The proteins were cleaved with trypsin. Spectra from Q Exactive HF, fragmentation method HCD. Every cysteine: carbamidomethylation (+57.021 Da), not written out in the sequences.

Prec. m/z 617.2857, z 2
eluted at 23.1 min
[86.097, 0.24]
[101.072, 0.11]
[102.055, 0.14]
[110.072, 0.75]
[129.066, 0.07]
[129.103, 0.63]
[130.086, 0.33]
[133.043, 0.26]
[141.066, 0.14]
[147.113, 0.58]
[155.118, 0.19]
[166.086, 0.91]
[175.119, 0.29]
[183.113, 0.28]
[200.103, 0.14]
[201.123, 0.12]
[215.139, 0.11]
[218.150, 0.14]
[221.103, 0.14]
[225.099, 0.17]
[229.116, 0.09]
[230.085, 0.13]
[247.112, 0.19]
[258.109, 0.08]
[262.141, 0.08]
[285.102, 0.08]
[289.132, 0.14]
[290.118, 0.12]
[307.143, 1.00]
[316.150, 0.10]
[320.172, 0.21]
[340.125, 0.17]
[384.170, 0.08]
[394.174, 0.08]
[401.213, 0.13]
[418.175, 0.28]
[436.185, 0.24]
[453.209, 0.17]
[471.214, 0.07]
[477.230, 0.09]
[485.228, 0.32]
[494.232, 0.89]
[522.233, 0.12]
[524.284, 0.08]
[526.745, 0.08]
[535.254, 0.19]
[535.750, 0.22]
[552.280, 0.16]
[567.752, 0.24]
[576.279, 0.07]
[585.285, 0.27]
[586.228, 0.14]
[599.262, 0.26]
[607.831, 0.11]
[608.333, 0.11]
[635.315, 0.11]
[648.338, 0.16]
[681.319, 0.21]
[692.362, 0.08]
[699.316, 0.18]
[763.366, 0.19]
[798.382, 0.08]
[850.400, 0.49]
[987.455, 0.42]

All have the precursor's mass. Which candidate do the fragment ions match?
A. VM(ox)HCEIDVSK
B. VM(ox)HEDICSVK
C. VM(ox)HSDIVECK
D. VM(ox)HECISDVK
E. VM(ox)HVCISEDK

Which one? C, VM(ox)HSDIVECK. The b and y ions that match come to 7 for A, 7 for B, 15 for C, 7 for D and 8 for E.

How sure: 99%
Peak identities: y2 (307.143) | y8^2+ (494.232) | imm H (110.072) | y1-H2O (129.103) | y1 (147.113) | y7 (850.400) | y8 (987.455) | y1-NH3 (130.086) | y8-H2O^2+ (485.228) | y3-H2O (418.175) | b2-CH4SO (183.113) | precursor-CH4SO^2+ (585.285) | imm C(cam) (133.043) | y9^2+ (567.752) | imm L/I (86.097) | y3 (436.185) | y9-CH4SO^2+ (535.750) | b3-CH4SO (320.172) | y6 (763.366) | y4 (535.254) | b2 (247.112) | b6 (699.316) | internal-HS (225.099) | internal-HSD (340.125) | internal-HSDI (453.209) | y5 (648.338) | imm E (102.055) | y2-H2O (289.132) | b5 (586.228) | internal-DI-CO (201.123) | y2-NH3 (290.118) | b5-CH4SO (522.233) | b6-CH4SO (635.315) | internal-SDI (316.150) | internal-DI (229.116) | internal-M(ox)H (285.102) | b3 (384.170) | b7 (798.382)